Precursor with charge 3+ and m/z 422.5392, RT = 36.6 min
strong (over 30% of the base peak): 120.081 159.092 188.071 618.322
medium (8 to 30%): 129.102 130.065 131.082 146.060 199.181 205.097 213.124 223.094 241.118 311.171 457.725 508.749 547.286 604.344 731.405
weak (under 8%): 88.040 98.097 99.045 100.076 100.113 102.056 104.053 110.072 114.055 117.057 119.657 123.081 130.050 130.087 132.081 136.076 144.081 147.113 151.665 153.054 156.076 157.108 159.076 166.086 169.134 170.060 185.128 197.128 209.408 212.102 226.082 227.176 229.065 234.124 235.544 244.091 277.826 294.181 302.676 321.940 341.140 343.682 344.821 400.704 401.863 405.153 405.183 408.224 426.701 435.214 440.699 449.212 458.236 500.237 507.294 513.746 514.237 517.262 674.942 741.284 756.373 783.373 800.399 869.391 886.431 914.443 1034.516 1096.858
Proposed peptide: SAKRNENNFW
Certainty: 99%
Modifications: none
Chemical formula: C55H80N18O17
Calculated monoisotopic mass: 1264.5949 Da
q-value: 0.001
Protein: Proline-rich nuclear receptor coactivator 1 (PNRC1, Q12796)
Location: 227-236
Organism: Homo sapiens
Order taken from the database: S1-A2, K3-E6
Fragment ions: 205.097 y(1), 159.076 b(2), 343.682 b(6)++, 800.399 b(7), 400.704 b(7)++, 914.443 b(8), 457.725 b(8)++, 783.373 b(7)-NH3, 449.212 b(8)-NH3++, 131.082 a(2), 514.237 int. RNEN, 102.056 immonium E, 120.081 immonium F, 159.092 immonium W

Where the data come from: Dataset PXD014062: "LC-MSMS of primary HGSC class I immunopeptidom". The specimen is from Homo sapiens. Tumor homogenized in CHAPS lysis buffer; MHC class I peptides immunoprecipitated with W6/32 antibody beads, dried; nano-LC C18 56-min gradient on Q Exactive HF, data-dependent top-20 MS/MS. Prep note: protease digestion skipped. Instrument = Q Exactive HF.